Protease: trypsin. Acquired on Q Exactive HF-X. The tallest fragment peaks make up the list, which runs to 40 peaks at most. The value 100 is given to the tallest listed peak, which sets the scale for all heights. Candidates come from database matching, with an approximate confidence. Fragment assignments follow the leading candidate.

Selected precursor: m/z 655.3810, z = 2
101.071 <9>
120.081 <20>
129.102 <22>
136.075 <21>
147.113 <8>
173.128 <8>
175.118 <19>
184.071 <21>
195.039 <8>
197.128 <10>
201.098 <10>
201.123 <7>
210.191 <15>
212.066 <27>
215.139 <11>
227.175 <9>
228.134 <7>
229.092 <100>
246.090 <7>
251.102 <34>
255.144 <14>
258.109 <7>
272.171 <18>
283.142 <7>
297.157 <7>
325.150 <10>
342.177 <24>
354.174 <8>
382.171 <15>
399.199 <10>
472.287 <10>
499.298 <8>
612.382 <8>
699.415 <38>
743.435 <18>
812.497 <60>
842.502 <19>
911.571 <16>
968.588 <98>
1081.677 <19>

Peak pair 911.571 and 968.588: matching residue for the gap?
Observed difference: 57.017. Matching residue: glycine (G). Residue mass: 57.021.

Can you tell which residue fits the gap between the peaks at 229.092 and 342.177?
Peak-to-peak difference 113.085; matches leucine or isoleucine (L/I), residue mass 113.084.

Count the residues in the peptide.
12 residues.

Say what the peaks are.
175.12,y_1
272.17,y_2
499.30,y_4
612.38,y_5
699.42,y_6
812.50,y_7
911.57,y_8
968.59,y_9
1081.68,y_10
229.09,b_2
342.18,b_3
399.20,b_4
255.14,y_2-NH3
212.07,b_2-NH3
325.15,b_3-NH3
382.17,b_4-NH3
201.10,a_2
173.13,int IS-CO
201.12,int IS
228.13,int NI

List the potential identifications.
NNIGVISLNLPR
Estimated confidence: secure, 99%

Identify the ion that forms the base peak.
At m/z 229.092: b_2, corresponding to the first 2 residues (NN), charge 1+.